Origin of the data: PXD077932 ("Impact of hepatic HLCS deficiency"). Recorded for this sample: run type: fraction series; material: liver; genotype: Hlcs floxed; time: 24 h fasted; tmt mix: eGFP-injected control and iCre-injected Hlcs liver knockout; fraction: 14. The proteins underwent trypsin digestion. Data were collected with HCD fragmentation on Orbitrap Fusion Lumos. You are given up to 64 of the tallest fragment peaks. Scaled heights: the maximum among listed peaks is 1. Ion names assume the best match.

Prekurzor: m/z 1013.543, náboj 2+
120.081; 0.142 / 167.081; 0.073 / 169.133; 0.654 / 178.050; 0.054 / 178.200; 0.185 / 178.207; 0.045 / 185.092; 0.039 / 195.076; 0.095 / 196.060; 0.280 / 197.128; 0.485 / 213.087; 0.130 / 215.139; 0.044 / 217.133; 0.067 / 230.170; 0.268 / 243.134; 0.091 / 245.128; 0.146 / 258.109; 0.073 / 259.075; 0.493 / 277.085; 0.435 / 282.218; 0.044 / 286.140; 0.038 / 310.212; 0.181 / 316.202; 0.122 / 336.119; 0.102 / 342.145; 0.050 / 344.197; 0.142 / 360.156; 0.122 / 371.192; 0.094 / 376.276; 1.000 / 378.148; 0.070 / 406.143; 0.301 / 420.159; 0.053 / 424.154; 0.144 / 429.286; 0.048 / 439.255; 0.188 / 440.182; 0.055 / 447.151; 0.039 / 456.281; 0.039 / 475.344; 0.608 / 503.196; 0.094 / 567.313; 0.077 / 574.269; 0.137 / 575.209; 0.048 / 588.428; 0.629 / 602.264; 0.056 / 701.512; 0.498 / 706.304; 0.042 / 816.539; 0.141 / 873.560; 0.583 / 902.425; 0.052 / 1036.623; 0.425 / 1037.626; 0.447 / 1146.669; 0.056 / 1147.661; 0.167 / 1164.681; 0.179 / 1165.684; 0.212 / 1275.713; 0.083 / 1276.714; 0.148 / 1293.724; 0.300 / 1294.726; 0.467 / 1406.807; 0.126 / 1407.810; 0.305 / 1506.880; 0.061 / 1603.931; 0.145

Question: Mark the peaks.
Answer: 376.276 y1+, 169.133 PV-CO internal, 588.428 y3+, 475.344 y2+, 873.560 y6+, 701.512 y4+, 259.075 b2-H2O+, 197.128 PV internal, 1294.726 y9+ 13C, 1037.626 y7+ 13C, 277.085 b2+, 1036.623 y7+, 406.143 b3-H2O+, 1293.724 y9+, 230.170 whole tag, 1165.684 y8+ 13C, 439.255 PVIE internal, 310.212 PVI internal, 1164.681 y8+, 1147.661 y8-NH3+, 245.128 FP internal, 424.154 b3+, 120.081 immonium F, 344.197 FPV internal, 816.539 y5+, 213.087 b2-CH4SO+, 1406.807 y10+, 360.156 b3-CH4SO+, 336.119 YGD internal, 371.192 IEQ internal, 503.196 b4-H2O+, 243.134 IE internal, 1275.713 y9-H2O+, 567.313 PVIEQ internal, 258.109 EQ internal, 217.133 FP-CO internal, 602.264 b5-H2O+, 1146.669 y8-H2O+, 215.139 IE-CO internal, 286.140 GDI internal

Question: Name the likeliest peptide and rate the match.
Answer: EM(+15.99)FPVIEQYGDILVK(+229.16), very high

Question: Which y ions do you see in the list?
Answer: y1, y2, y3, y4, y5, y6, y7, y8, y9 and y10.